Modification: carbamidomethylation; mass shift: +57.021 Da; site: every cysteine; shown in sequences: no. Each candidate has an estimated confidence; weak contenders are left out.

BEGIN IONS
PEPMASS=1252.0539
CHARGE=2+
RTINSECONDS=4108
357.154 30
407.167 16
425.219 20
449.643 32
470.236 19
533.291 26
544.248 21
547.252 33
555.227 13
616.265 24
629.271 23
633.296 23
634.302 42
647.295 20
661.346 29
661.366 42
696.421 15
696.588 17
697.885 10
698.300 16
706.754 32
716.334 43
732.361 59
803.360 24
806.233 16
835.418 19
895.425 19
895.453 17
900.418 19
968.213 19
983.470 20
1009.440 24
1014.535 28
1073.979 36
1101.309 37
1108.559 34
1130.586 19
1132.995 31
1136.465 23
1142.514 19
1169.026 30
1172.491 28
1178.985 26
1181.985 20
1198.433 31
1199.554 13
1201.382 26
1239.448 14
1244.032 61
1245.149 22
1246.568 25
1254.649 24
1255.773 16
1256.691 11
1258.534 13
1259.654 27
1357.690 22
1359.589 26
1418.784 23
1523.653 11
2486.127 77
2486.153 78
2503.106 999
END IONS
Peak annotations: 533.291: y5, 661.346: y6 +Q, 895.453: y8 +YA, 1142.514: y10 +SC, 629.271: y11^2 +D, 1073.979: y18^2, 357.154: b3 +NQN, 470.236: b4 +L, 633.296: b5 +Y, 732.361: b6 +V, 895.425: b7 +Y, 1246.568: b10 +STY, 616.265: b5-NH3, 2503.106: precursor
Rank 1: NQNLYVYSTYDSCYAQIEGSK - 90%
Modifications: only the fixed ones | Calculated monoisotopic mass: 2502.1009 Da | Precursor error: -3.1 ppm | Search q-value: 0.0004 | Source protein: Zona pellucida sperm-binding protein 4-like (LOC116065541, A0A8D0A457) | Position in protein: 81-101 | Precursor neutral mass: 2502.093 Da | Order taken from the database: N1-N3, S8-Y10, S12-C13, Y14-A15, I17-K21

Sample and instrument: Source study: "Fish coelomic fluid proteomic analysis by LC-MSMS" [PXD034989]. The proteins underwent trypsin digestion. The data come from timsTOF Pro.